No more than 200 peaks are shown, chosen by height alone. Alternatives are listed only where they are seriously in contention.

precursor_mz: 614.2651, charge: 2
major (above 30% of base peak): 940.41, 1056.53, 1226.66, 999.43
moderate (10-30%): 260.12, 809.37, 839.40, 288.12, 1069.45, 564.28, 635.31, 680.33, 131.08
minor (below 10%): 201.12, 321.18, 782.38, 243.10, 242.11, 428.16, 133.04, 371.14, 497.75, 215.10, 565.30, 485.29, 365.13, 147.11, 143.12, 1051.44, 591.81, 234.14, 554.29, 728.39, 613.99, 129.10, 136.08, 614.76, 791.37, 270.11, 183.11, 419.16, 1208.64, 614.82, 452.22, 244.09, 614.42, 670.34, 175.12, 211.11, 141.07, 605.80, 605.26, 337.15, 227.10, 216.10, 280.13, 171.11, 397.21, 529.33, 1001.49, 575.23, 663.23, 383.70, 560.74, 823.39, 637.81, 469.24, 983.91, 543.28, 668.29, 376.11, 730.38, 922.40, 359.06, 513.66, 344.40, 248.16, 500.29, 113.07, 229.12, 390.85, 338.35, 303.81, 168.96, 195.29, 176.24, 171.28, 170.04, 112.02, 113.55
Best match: [Carbamidomethyl]-TEMEDLMSSK - 80%
Measured neutral mass: 1226.516 Da
Interpreted peaks: 940.41 (y8) | 260.12 (a2) | 809.37 (y7) | 288.12 (b2) | 1069.45 (y9) | 680.33 (y6) | 131.08 (a1) | 201.12 (internal DL-CO) | 321.18 (y3) | 565.30 (y5) | 147.11 (y1) | 1051.44 (y9-H2O) | 234.14 (y2) | 129.10 (y1-H2O) | 270.11 (b2-H2O) | 419.16 (b3) | 452.22 (y4) | 605.26 (p-H2O++) | 663.23 (b5) | 376.11 (internal MED) | 922.40 (y8-H2O) | 229.12 (internal DL)

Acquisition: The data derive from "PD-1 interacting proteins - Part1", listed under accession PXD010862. Species of origin: Mus musculus. Recorded for this sample: material: CD4+ effector T cells; extract: Strep-Tactin affinity purification of PD-1 complexes. The digesting enzyme was trypsin. The spectra were recorded on Orbitrap Fusion Lumos. Processing: isotope clusters collapsed and converted to charge 1; other peaks left as measured.